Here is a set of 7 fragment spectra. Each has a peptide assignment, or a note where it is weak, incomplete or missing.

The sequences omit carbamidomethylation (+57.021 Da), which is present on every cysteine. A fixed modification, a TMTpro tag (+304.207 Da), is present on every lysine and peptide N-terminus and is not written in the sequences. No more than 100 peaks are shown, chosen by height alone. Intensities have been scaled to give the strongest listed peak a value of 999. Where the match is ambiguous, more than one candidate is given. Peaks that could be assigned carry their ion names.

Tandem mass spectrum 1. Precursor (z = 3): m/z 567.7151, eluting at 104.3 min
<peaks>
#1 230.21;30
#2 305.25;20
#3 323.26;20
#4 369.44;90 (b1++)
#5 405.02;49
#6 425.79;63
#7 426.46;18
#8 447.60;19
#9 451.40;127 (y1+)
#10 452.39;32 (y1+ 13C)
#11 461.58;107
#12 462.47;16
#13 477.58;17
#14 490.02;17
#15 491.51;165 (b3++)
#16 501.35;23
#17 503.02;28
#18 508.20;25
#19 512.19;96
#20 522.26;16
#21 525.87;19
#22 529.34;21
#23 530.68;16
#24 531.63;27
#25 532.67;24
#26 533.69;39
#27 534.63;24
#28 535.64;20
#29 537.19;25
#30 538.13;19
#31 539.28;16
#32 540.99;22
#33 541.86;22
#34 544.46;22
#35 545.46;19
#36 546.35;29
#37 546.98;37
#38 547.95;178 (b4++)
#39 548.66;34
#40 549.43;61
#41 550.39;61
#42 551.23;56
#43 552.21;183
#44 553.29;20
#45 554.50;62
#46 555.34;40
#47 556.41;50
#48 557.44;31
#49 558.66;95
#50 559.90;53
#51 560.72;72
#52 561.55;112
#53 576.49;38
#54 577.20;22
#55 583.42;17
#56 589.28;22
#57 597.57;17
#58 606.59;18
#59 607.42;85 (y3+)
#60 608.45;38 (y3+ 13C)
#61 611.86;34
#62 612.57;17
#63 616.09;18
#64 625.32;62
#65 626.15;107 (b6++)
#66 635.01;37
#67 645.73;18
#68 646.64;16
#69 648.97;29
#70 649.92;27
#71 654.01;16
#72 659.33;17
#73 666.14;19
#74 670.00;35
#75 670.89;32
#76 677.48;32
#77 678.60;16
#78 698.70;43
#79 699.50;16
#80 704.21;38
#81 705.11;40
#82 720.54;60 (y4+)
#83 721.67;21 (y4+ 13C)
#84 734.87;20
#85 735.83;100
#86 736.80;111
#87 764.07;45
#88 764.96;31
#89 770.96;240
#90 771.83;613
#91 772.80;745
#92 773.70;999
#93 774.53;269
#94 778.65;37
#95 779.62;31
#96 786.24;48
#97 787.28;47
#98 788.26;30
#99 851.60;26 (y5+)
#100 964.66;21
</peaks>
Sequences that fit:
1. KLMLGVK - probable

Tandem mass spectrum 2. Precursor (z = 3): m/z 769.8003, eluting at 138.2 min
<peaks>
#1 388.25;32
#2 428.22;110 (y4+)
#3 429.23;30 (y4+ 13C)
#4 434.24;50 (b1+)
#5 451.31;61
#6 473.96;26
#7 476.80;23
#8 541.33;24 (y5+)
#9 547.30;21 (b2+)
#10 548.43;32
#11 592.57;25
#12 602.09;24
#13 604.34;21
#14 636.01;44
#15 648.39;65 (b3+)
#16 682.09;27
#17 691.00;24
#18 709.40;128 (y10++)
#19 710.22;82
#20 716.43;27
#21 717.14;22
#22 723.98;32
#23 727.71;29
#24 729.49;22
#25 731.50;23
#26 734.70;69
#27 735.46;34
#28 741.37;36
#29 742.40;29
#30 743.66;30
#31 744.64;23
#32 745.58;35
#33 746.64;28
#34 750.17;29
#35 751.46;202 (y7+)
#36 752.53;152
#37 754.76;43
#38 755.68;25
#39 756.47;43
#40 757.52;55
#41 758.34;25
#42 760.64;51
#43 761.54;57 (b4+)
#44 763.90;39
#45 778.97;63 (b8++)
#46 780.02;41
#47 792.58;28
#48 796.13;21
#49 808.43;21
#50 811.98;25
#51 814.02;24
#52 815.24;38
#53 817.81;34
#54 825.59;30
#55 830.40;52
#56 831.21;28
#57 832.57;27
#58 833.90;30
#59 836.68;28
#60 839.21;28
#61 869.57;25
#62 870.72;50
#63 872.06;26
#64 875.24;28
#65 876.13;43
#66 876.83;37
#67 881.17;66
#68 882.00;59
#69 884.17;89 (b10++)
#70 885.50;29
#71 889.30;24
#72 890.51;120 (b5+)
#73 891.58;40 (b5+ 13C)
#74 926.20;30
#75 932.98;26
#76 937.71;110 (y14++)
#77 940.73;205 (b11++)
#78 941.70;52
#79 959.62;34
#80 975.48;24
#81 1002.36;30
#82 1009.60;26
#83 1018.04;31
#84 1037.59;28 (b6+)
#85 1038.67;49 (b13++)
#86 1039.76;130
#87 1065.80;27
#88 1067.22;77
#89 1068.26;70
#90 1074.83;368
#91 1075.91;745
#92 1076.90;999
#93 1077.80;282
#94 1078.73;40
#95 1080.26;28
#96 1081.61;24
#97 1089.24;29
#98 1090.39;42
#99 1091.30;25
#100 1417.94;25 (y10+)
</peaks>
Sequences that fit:
1. ELTIEFSKPLLPVGR - secure

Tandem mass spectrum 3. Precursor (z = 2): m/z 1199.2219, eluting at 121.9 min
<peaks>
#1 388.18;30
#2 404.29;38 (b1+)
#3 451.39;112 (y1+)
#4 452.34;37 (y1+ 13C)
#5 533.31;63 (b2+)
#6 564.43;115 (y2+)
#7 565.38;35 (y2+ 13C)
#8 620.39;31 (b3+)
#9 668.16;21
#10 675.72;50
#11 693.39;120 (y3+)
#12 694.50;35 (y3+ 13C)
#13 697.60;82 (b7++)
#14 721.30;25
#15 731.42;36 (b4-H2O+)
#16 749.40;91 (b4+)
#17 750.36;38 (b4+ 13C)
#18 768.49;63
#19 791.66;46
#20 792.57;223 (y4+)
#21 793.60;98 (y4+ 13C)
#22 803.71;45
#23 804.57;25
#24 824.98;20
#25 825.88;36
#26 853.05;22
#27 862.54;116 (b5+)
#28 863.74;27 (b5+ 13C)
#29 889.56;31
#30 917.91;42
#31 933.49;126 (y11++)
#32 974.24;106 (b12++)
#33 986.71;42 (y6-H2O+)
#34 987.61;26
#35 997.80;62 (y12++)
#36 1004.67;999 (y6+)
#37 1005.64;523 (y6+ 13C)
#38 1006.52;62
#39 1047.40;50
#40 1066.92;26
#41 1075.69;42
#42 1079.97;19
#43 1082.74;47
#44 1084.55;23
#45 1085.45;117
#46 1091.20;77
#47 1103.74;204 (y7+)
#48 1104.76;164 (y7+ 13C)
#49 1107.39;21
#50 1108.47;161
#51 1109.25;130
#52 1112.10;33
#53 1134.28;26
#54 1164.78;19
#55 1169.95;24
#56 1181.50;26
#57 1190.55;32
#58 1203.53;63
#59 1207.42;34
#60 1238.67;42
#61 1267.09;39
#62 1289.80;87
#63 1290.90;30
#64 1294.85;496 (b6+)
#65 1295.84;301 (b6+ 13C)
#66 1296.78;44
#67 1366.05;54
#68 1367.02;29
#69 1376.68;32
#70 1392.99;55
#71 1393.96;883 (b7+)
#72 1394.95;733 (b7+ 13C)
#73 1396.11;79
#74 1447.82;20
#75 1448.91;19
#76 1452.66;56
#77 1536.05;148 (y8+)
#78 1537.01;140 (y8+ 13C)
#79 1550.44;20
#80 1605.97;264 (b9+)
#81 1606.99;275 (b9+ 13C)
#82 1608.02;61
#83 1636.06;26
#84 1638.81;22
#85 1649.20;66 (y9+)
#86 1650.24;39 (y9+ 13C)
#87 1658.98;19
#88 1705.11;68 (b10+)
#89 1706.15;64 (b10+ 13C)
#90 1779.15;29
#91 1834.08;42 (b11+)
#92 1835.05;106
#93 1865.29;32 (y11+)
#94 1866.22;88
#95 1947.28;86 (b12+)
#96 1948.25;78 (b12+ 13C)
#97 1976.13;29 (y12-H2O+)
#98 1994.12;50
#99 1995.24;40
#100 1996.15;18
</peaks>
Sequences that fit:
1. VESEIKVPDVELK - secure

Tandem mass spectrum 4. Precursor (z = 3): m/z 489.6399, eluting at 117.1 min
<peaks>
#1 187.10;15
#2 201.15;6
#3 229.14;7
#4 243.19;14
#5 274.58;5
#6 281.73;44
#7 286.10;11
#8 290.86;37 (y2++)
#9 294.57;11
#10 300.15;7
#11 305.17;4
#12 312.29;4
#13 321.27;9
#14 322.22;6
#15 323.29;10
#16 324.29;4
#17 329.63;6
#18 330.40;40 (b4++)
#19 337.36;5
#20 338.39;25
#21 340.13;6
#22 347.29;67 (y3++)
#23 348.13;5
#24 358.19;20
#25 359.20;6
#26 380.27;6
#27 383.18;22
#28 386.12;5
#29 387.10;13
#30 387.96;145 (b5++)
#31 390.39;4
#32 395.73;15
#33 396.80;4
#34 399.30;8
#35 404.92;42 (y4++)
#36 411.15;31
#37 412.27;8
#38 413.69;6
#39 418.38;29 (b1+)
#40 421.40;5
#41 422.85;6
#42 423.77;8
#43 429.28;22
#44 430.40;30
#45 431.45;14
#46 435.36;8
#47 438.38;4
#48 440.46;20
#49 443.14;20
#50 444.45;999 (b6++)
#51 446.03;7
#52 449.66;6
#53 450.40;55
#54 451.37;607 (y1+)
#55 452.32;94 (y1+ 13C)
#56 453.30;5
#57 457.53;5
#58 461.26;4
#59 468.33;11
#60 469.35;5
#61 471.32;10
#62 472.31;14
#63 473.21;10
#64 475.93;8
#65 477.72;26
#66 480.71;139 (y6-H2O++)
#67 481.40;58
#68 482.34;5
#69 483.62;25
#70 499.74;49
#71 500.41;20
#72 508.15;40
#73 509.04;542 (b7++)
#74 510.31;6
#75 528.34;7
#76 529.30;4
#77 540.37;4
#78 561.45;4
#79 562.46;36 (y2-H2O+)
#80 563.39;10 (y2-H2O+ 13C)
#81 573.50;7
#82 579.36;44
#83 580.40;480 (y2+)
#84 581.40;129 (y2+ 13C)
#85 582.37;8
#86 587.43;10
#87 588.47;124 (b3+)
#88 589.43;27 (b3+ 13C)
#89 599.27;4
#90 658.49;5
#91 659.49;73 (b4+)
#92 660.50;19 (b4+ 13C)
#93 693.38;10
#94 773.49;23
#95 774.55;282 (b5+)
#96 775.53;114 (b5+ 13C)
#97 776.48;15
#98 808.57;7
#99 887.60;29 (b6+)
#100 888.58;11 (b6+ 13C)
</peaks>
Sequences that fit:
1. LAVADLEK - secure

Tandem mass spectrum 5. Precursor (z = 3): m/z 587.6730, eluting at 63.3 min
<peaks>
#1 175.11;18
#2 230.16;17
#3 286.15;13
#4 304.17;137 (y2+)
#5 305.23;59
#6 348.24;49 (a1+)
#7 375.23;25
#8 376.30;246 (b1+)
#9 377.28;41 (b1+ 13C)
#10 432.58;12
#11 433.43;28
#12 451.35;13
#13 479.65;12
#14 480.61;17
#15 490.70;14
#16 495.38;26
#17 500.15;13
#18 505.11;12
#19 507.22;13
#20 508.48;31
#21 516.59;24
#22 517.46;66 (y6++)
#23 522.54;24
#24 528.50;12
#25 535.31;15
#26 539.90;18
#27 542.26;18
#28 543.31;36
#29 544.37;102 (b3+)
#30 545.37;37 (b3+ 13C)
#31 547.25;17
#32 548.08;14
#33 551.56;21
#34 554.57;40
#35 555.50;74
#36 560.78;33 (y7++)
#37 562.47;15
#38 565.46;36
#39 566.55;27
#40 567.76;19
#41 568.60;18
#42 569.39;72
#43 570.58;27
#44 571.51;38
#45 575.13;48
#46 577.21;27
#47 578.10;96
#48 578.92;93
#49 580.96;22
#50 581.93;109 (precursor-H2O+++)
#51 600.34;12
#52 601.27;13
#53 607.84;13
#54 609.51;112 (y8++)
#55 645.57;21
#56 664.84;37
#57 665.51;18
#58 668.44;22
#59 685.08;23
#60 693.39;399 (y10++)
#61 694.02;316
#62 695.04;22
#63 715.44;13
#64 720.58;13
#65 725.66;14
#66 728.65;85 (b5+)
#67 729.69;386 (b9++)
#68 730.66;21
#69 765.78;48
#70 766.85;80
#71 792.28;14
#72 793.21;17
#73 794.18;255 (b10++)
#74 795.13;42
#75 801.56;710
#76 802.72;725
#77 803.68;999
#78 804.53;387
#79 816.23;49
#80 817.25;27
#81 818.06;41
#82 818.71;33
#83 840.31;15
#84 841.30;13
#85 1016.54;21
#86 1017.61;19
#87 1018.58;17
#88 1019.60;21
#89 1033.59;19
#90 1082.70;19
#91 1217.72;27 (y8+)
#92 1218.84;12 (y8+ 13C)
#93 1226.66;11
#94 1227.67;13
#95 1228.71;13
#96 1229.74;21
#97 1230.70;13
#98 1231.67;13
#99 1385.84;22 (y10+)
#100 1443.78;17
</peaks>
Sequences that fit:
1. APAPSPAKEER - secure

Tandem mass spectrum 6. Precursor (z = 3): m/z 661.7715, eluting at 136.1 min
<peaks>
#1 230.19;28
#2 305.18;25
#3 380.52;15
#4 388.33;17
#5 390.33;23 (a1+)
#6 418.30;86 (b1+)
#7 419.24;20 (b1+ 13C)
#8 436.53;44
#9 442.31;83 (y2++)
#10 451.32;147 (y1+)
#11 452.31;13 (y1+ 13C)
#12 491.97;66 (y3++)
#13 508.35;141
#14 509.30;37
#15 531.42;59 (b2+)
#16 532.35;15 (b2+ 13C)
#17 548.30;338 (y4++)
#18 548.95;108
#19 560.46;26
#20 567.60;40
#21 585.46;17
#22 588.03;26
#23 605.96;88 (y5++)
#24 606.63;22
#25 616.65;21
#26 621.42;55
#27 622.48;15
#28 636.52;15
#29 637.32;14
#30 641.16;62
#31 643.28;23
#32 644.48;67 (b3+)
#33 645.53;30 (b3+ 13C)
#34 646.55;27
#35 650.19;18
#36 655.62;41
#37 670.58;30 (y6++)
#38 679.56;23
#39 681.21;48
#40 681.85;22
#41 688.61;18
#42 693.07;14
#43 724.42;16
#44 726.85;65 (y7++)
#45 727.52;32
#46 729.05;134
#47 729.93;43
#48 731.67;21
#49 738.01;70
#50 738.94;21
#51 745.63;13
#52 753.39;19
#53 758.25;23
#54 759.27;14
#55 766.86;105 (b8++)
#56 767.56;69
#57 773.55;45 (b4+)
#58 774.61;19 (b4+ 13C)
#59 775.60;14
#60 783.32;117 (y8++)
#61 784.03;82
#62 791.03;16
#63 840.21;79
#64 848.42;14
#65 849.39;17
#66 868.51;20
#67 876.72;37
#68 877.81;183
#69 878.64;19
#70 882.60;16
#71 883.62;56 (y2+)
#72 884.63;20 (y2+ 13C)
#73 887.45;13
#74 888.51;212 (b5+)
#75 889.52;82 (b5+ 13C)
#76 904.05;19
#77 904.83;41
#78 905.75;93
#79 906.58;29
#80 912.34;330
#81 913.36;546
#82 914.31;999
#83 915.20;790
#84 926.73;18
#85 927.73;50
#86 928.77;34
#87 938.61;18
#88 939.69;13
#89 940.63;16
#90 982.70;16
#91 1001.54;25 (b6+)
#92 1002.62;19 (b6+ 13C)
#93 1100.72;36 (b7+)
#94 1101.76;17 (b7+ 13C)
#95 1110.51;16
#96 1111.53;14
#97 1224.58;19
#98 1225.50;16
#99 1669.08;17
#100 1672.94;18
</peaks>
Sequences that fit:
1. LLLEDLVKK - secure

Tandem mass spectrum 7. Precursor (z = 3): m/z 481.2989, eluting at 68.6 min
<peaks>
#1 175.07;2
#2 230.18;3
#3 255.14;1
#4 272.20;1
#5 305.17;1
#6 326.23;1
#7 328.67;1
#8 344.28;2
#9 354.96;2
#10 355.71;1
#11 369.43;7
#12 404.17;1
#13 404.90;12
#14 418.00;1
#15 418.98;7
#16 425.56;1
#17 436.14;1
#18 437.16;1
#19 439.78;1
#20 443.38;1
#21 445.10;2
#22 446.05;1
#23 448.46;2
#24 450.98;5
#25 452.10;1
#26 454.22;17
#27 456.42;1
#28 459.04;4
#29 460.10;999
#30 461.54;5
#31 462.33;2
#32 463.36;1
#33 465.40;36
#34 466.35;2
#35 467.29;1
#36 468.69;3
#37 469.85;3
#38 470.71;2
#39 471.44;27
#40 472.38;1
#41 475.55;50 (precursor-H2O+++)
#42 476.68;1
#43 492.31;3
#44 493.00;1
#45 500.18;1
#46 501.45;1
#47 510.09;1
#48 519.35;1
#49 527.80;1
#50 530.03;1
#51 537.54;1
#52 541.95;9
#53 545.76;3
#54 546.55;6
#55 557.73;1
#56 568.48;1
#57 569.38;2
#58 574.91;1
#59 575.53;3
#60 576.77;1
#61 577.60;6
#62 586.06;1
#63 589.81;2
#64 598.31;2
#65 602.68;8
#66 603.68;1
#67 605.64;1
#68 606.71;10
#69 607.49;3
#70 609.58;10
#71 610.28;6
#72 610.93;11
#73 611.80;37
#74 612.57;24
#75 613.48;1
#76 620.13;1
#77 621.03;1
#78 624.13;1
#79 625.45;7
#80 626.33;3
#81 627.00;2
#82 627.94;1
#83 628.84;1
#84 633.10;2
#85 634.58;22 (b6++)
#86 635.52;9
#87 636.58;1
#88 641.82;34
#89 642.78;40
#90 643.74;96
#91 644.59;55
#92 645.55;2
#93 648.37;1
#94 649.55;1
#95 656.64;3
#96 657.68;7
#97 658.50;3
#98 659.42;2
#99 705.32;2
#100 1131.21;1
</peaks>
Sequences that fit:
1. KVM[Oxidation]VANR - uncertain

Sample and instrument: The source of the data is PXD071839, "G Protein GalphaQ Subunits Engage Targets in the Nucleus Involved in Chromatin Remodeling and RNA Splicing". This sample is of Homo sapiens origin. Proximity labeling screen to identify signaling partners of the G protein alpha subunit Galphaq in HEK293A cells using TurboID fused to wild-type or constitutively active (Q209L) Galphaq, with a plasma membrane-targeted TurboID-CaaX as a non-specific control, each in triplicate. Biotinylated proteins were captured by streptavidin and quantified by TMT10plex multiplexed LC-MS/MS. The sample: strain: HEK293A; material: cells; extract: streptavidin pulldown of biotinylated proteins; multiplexed conditions: Galphaq(Q209L)-TurboID, Galphaq(wild type)-TurboID, TurboID-CaaX control. Proteins were cut into peptides with trypsin. Recorded with CID fragmentation (instrument: Orbitrap Fusion). Expect fragment mass errors of up to 0.5 m/z.